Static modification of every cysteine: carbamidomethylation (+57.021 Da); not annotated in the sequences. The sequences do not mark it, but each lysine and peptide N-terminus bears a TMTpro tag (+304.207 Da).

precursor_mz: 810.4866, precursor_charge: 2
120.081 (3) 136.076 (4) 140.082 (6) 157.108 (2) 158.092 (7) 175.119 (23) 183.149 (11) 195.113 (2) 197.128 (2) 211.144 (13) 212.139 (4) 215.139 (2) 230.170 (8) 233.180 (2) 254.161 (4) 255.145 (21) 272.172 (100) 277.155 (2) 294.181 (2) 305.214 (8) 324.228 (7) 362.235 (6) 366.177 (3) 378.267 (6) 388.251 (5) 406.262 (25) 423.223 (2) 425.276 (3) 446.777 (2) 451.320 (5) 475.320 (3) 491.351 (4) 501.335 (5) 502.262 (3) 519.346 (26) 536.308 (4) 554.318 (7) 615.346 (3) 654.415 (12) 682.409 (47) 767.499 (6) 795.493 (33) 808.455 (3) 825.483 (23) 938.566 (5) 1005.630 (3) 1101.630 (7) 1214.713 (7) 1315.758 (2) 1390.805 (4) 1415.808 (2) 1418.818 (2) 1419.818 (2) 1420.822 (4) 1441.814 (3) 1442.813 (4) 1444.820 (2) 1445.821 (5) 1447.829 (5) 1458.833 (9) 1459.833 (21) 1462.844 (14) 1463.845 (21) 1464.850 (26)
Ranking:
1. TLYIPILTEPR: 99%
Modified residues: only the fixed ones
Formula: C70[13C]7H127N15[15N]2O20
Explained intensity: 70%
Bond coverage: 8 of 10
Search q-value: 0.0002
From protein: LysM and putative peptidoglycan-binding domain-containing protein 1 (Lysmd1, Q5HZA4)
Taxon: Rattus norvegicus
Observed mass: 1618.959 Da
Interpreted peaks:
Y immonium	136.076
y1-H2O	157.108
y1-NH3	158.092
y1	175.119
internal-IP-CO	183.149
internal-LT-H2O	197.128
internal-IP	211.144
internal-LT	215.139
y2-H2O	254.161
y2-NH3	255.145
y2	272.172
internal-LY	277.155
tag ion	305.214
internal-IPI	324.228
a1	378.267
b1	406.262
internal-PILT	425.276
a2	491.351
b2-H2O	501.335
y4	502.262
b2	519.346
internal-PILTE	554.318
y5	615.346
a3	654.415
b3	682.409
a4	767.499
b4	795.493
y7-NH3	808.455
y7	825.483
y8	938.566
b6	1005.630
y9	1101.630
y10	1214.713

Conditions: Material from Rattus norvegicus was analysed. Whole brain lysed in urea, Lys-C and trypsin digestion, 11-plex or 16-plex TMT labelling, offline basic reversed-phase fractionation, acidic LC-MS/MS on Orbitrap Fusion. Sample conditions: material: whole brain. Digestion: trypsin. Fragmentation by HCD; spectra measured on Orbitrap Fusion.